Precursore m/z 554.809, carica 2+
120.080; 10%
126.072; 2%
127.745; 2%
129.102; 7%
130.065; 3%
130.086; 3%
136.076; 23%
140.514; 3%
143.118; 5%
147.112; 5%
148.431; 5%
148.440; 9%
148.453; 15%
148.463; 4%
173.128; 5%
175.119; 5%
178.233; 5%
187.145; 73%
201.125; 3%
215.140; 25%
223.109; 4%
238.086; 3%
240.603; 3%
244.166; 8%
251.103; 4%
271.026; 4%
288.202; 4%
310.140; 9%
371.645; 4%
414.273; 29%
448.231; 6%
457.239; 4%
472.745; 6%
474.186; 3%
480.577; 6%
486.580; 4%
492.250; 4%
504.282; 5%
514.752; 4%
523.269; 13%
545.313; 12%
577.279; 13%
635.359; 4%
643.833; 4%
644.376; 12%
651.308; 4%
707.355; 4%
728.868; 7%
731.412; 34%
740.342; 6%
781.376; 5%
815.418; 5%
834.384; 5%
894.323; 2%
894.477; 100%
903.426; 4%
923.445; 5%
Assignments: y8 (894.477), a2 (187.145), y7 (731.412), y4 (414.273), b2 (215.140), Y immonium (136.076), y6 (644.376), y5 (545.313), y1-H2O (129.102), y9 2+ (504.282), y1 (147.112), internal-YS-CO (223.109), internal-YS (251.103), y1-NH3 (130.086)
Call: TLYSVMPGLK (99%)
Mods: none; Calculated mass: 1107.5998 Da; Intensity explained: 59%; Backbone bonds with an ion: 7 of 9; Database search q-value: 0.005; Source protein: Inter-alpha-trypsin inhibitor heavy chain H4 (ITIH4, Q3T052); Organism: Bos taurus; Measured neutral mass: 1107.603 Da; Order not shown by the fragments: P7-L9

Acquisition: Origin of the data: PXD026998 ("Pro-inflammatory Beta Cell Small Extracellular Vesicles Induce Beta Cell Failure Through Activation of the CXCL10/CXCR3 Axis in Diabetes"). The sample was sourced from Mus musculus. Conditions of this sample: strain: MIN6; material: small extracellular vesicles from beta cells; treatment: pro-inflammatory cytokines. Digestion enzyme: trypsin. Fragmentation by HCD; spectra measured on Orbitrap Fusion Lumos.